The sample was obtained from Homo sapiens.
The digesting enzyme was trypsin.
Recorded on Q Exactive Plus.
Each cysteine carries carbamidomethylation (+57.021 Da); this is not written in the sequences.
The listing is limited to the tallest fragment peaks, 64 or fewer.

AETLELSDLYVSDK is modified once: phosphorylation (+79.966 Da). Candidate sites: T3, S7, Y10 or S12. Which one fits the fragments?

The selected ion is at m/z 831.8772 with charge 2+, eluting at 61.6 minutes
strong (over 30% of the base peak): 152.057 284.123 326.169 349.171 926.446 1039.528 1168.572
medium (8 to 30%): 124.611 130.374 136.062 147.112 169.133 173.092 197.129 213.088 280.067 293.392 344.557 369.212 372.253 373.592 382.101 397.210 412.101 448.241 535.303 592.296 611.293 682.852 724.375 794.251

Site = T3; peptide = AET(ph)LELSDLYVSDK. y8 at 926.446, y9 at 1039.528 and y10 at 1168.572 will fit T3 but will not fit S7. Putting the modification on T3 matches y8 at 926.446, y9 at 1039.528 and y10 at 1168.572; putting it on Y10 does not. Modification at T3 explains y3 at 349.171, y8 at 926.446 and y9 at 1039.528; modification at S12 does not.

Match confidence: 99%
Annotation:
147.112,y1
173.092,a2
284.123,b3-H3PO4
349.171,y3
382.101,b3
397.210,b4-H3PO4
448.241,y4
682.852,y12-H3PO4++
926.446,y8
1039.528,y9
1168.572,y10